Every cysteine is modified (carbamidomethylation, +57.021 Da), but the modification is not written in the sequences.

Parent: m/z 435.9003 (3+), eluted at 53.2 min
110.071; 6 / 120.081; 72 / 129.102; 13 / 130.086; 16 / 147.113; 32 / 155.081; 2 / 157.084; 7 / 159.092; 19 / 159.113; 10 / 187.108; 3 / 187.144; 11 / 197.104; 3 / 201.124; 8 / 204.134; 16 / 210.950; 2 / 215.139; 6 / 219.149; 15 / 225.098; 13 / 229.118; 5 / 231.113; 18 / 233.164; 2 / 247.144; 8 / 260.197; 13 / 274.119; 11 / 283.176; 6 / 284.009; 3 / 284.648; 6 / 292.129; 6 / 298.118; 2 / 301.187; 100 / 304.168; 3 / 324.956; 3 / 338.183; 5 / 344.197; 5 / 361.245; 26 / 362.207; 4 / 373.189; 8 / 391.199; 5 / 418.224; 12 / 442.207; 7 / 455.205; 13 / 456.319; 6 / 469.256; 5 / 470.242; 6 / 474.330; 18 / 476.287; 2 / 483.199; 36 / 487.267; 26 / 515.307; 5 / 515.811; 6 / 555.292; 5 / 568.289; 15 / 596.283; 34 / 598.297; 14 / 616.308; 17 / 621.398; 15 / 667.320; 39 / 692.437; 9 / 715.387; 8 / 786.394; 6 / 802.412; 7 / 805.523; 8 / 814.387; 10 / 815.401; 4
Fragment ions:
mz,ion
147.113,y1 +K
204.134,y2 +G
301.187,y3 +P
487.267,y4 +W
616.308,y5 +E
802.412,y7 +SV
247.144,b2 +VF
304.168,b3 +G
391.199,b4 +S
129.102,y1-H2O
130.086,y1-NH3
187.108,y2-NH3
283.176,y3-H2O
469.256,y4-H2O
470.242,y4-NH3
598.297,y5-H2O
373.189,b4-H2O
219.149,a2
155.081,internal PG
201.124,internal SL
229.118,internal VE
274.119,internal FGS-H2O
292.129,internal FGS
120.081,F immonium
159.092,W immonium
Best hit: VFGSLSVEWPGK, 0.99
Mods: none | Elemental formula: C62H92N14O17 | Monoisotopic mass: 1304.6765 Da | Matched intensity: 51% | Bonds covered: 9 of 11 | Protein: Cytoplasmic polyadenylation element-binding protein 1 (CPEB1, Q9BZB8) | Location: 333-344 | Species: Homo sapiens | Neutral mass: 1304.679 Da | Order not shown by the fragments: V1-F2, S6-V7

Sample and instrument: Sample: Homo sapiens. Peptides were produced with trypsin as the protease. Fragmentation by HCD.